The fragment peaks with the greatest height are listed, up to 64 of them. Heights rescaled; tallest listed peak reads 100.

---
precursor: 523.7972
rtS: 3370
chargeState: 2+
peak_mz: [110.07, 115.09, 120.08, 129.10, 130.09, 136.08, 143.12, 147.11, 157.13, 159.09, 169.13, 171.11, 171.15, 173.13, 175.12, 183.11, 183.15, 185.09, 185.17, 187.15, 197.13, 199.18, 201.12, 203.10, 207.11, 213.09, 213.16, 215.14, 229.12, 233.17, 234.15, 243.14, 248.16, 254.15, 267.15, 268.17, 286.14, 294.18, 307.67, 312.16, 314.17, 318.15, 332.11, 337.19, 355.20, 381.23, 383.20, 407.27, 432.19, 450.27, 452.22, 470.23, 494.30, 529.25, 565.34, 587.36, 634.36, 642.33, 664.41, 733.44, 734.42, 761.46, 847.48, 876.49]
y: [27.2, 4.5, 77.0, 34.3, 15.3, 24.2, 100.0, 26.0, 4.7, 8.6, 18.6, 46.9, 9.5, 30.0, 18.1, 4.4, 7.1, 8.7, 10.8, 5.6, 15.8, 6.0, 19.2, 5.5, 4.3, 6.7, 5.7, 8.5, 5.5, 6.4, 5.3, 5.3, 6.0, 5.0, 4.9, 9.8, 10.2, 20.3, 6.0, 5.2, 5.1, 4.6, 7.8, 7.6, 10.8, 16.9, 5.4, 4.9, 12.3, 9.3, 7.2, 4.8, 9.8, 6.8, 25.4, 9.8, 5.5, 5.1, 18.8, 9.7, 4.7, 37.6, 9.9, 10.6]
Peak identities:
- 147.11: y1 +K
- 294.18: y2 +F
- 407.27: y3 +I
- 494.30: y4 +S
- 565.34: y5 +A
- 664.41: y6 +V
- 761.46: y7 +P
- 381.23: y7^2
- 876.49: y8 +D
- 171.11: b2 +GL
- 286.14: b3 +D
- 383.20: b4 +P
- 129.10: y1-18
- 130.09: y1-17
- 143.12: a2
- 355.20: a4
- 169.13: internal PV-28
- 173.13: internal SI-28
- 183.11: internal SI-18
- 185.09: internal DP-28
- 197.13: internal PV
- 201.12: internal SI
- 213.09: internal DP
- 229.12: internal LD
- 268.17: internal PVA
- 312.16: internal DPV
- 120.08: immonium F
Leading candidate: GLDPVASIFK (confidence 0.98)
PTMs: none
Calculated mass: 1045.5808 Da
Error: -0.9 ppm
Neutral mass: 1045.580 Da
Order not fixed by the main ion series: G1-L2

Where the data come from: The proteins had been digested by trypsin. The fragmentation method was HCD.